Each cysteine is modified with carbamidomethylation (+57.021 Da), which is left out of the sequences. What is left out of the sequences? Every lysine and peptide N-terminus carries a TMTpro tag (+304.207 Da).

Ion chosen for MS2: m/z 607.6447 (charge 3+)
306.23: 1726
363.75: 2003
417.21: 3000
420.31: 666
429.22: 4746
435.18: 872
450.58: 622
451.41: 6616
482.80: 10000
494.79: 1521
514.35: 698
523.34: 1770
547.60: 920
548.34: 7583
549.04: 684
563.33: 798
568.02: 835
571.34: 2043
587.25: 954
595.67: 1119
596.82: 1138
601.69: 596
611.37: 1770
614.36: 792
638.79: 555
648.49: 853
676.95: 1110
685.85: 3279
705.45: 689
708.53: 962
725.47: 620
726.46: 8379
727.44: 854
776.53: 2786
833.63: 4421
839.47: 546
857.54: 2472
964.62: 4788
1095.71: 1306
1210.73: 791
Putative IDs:
- ELTGAGMMDCK: firm, 99%
Modifications: only the fixed ones; Molecular formula: C63[13C]14H131N15[15N]4O24S3; Explained intensity: 88%; Cleavages seen: 8 of 10; Protein: Elongation factor Ts (tsf, A0A5P2AMX8); Location: 14-24; Order not shown by the fragments: E1-T3
Fragment assignments:
451.41  y1
611.37  y2
306.23  y2^2+
726.46  y3
363.75  y3^2+
857.54  y4
429.22  y4^2+
494.79  y5^2+
523.34  y6^2+
587.25  y8^2+
648.49  b3
705.45  b4
776.53  b5
833.63  b6
417.21  b6^2+
964.62  b7
482.80  b7^2+
1095.71  b8
548.34  b8^2+
1210.73  b9
685.85  b10^2+
708.53  y3-H2O
839.47  y4-H2O
514.35  y6-H2O^2+
596.82  b9-H2O^2+
676.95  b10-H2O^2+
601.69  prec-H2O^3+
727.44  y3 isotope

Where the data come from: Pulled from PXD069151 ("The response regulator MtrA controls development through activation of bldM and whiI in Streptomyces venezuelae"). The sample under study is from Streptomyces venezuelae. The study asks how the response regulator MtrA controls development in Streptomyces venezuelae, whose deletion mutant is bald on R2YE but sporulates on MYM agar. Wild-type and mtrA deletion strains were grown on MYM or R2YE (without glucose) agar and compared by TMT-multiplexed proteomics. Sample conditions: strain: NRRL B-65442; material: mycelium from agar colonies; time: 5 days; mixed channels: wild type and mtrA deletion, each on MYM agar and R2YE agar; genome: NZ_CP018074.1. Digest: trypsin. MS2 spectra: CID, acquired on Orbitrap Eclipse. MS2 resolution: low (0.5 m/z tolerance).